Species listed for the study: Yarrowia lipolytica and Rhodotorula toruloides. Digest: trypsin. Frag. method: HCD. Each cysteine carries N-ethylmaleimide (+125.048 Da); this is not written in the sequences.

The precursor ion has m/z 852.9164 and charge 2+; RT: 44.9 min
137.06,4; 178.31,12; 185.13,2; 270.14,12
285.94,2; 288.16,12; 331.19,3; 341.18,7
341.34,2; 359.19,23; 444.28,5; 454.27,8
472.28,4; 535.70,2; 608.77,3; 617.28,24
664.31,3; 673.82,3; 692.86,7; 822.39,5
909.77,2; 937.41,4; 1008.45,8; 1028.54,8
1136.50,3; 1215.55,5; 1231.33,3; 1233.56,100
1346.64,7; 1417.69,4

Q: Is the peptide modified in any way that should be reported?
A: None to report.

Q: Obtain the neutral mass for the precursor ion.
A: It is 1703.818 Da, since (m/z − 1.00728) × 2 gives that value.

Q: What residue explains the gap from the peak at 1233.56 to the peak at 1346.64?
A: The observed gap, 113.08, agrees with the residue mass of leucine or isoleucine (L/I), 113.08.

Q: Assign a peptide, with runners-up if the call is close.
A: SSLALPQADSATGEETK (0.99)

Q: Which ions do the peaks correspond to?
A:
664.31 y6
822.39 y8
937.41 y9
1008.45 y10
1136.50 y11
1233.56 y12
617.28 y12²⁺
1346.64 y13
673.82 y13²⁺
1417.69 y14
288.16 b3
359.19 b4
472.28 b5
1215.55 y12-H2O
608.77 y12-NH3²⁺
270.14 b3-H2O
341.18 b4-H2O
454.27 b5-H2O
331.19 a4
185.13 int(LA)